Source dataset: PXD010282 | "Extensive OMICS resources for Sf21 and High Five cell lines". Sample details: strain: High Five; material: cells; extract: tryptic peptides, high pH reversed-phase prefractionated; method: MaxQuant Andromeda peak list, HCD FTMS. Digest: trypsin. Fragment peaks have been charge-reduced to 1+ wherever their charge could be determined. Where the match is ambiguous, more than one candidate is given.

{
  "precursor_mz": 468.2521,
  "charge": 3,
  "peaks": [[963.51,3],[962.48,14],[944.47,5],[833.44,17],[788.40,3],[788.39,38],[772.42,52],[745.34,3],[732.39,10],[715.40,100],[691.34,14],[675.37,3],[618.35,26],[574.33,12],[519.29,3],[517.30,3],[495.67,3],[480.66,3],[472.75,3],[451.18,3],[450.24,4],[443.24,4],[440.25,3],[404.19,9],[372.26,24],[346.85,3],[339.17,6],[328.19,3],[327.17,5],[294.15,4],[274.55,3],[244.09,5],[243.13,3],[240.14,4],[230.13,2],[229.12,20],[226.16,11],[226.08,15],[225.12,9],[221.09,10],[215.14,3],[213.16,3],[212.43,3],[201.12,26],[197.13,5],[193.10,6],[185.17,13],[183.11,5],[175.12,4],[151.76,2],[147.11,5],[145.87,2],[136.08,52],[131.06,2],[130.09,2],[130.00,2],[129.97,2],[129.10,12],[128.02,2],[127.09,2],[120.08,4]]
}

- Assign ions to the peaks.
  129.10 = y1-18, 130.09 = y1-17, 147.11 = y1, 201.12 = a2, 229.12 = b2, 328.19 = b3, 372.26 = y3, 574.33 = y5, 675.37 = y6, 732.39 = y7, 833.44 = y8, 944.47 = y9-18, 962.48 = y9

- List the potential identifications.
  VEVLETGTSDPKK
Probability correct: 0.99

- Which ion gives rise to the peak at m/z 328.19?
  The peak at m/z 328.19 comes from b3, that is, the first 3 residues (VEV), charge 1+.